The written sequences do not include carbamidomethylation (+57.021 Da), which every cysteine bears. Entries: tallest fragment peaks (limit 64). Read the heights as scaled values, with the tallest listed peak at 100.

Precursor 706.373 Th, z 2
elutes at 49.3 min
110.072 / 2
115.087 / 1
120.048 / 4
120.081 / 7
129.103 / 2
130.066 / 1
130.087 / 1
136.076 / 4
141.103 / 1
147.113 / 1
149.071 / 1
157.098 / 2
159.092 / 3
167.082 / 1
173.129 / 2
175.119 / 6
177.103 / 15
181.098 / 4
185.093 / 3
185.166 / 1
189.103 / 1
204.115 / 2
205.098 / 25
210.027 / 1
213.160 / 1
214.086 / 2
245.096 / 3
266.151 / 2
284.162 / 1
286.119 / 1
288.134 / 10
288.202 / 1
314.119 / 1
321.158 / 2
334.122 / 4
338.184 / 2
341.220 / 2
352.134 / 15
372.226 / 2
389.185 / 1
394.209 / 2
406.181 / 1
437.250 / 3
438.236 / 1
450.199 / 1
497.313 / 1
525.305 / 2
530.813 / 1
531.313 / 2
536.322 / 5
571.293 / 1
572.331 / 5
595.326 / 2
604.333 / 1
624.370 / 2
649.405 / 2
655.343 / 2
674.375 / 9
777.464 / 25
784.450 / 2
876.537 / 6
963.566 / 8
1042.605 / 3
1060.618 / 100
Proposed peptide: GFM[+15.9949]PSVAGIVVYR
Estimated probability: 99%
Chemical formula: C65H102N16O17S | Observed mass: 1410.731 Da | Order not shown by the fragments: G1-F2, A7-G8
Assignments:
- y10, 1060.618
- y7, 777.464
- b2, 205.098
- a2, 177.103
- b3, 352.134
- b3-CH4SO, 288.134
- p-CH4SO 2+, 674.375
- y9, 963.566
- imm(F), 120.081
- y8, 876.537
- y1, 175.119
- y4, 536.322
- y11-CH4SO 2+, 572.331
- b3-H2O, 334.122
- imm(Y), 136.076
- y3, 437.250
- y10-H2O, 1042.605
- int. M[+15.9949]P, 245.096
- int. PS, 185.093
- int. PSVAGI, 525.305
- y2, 338.184
- y5, 649.405
- y2-NH3, 321.158
- y11-H2O 2+, 595.326
- int. PSV-H2O, 266.151
- y10 2+ M+1, 531.313
- int. VAGI, 341.220
- int. PS-CO, 157.098
- int. PS-H2O, 167.082
- int. IV-CO, 185.166
- int. PSV, 284.162
- b6-CH4SO, 571.293
- y10 2+, 530.813
- int. IV, 213.160
- y11 2+, 604.333

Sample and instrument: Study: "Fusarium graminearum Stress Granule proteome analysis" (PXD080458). Species: Fusarium graminearum. Sample details: extract: stress granule-enriched fraction. Cleaved with trypsin. Source instrument: Q Exactive.